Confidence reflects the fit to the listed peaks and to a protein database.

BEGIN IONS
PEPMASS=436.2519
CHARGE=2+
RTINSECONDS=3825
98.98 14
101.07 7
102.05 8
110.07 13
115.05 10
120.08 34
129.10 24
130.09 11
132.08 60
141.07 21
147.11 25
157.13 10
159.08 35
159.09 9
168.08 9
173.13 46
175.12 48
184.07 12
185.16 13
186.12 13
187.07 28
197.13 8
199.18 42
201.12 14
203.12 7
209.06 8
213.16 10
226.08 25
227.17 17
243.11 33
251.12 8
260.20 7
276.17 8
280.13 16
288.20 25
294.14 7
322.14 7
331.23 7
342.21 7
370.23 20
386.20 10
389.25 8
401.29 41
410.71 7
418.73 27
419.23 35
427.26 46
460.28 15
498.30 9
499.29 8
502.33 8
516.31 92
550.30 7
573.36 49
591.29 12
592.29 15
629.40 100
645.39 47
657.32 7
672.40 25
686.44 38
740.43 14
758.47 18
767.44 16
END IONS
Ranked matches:
* NQLDLLR, 99%
Chemical formula: C37H66N12O12 | Theoretical neutral mass: 870.4923 Da | Precursor error: -3.5 ppm | Intensity explained: 31% | Cleavages seen: 5 of 6 | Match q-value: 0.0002 | Measured neutral mass: 870.489 Da
What each peak is: y(1) = 175.12; y(2) = 288.20; y(3) = 401.29; y(4) = 516.31; y(5) = 629.40; b(2) = 243.11; y(4)-H2O = 498.30; y(4)-NH3 = 499.29; y(6)-NH3 = 740.43; y(6)-H2O²⁺ = 370.23; b(2)-NH3 = 226.08; immonium Q = 101.07

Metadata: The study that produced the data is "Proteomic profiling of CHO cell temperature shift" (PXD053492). Sample: Cricetulus griseus. Recorded for this sample: strain: CHO-K1 (monoclonal antibody producing); material: cells; medium: SFM-II; treatment: temperature shift to 31 °C. Digestion was done with trypsin. Spectra were acquired by HCD fragmentation; the instrument was Orbitrap Eclipse.